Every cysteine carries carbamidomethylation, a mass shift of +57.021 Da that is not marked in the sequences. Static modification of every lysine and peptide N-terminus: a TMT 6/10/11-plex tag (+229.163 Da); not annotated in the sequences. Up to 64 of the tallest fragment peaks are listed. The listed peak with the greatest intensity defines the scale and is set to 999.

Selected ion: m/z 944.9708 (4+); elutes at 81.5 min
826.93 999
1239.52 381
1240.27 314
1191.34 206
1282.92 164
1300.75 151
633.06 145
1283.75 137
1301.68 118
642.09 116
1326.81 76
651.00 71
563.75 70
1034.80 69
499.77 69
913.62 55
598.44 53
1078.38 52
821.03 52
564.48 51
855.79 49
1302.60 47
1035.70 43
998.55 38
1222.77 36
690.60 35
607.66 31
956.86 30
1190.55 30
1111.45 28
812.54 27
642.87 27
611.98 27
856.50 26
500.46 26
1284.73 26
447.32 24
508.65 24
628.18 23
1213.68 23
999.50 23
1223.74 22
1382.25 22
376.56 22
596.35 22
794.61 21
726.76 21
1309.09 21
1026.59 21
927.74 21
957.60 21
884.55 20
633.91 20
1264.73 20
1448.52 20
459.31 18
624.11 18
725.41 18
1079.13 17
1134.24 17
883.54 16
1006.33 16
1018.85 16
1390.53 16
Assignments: 447.32: y2, 856.50: y5, 913.62: y6, 1026.59: y7, 1222.77: y9, 611.98: y9^2, 956.86: y15^2, 1034.80: y17^2, 1078.38: y18^2, 1239.52: y21^2, 1282.92: y22^2, 459.31: b2, 596.35: b3, 883.54: b6, 998.55: b7, 1213.68: b9, 1300.75: b10, 651.00: b10^2, 642.09: b10-H2O^2, 999.50: b7+i, 1223.74: y9+i, 1301.68: b10+i
Peptide: TQHSSLDQSSPPQSGVSTSYNHPVLGMYDAK - 0.99
Molecular formula: C157[13C]8H256N42[15N]2O55S
Monoisotopic mass: 3775.8517 Da
Backbone bonds with an ion: 14 of 30
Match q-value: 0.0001
From protein: Histone deacetylase 4 (HDAC4, P56524)
Protein positions: 206-236
Order not fixed by the main ion series: T1-Q2, S4-L6, Q8-S9, P11-Q13, G15-V16, S17-H22, P23-V24, M27-D29, A30-K31

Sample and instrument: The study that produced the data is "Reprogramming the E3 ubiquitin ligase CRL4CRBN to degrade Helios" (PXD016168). The sample was obtained from Homo sapiens. The sample: run type: fraction series; strain: Jurkat; material: cells; health: T-cell acute lymphoblastic leukemia cell line; time: 4 hours; tmt channels: vehicle (DMSO) x3, ALV1 1 µM, ALV2 1 µM; fraction: 10. Digestion protease: trypsin. Instrument: Orbitrap Fusion Lumos, CID. Low-resolution MS/MS; allow 0.5 m/z on fragment masses.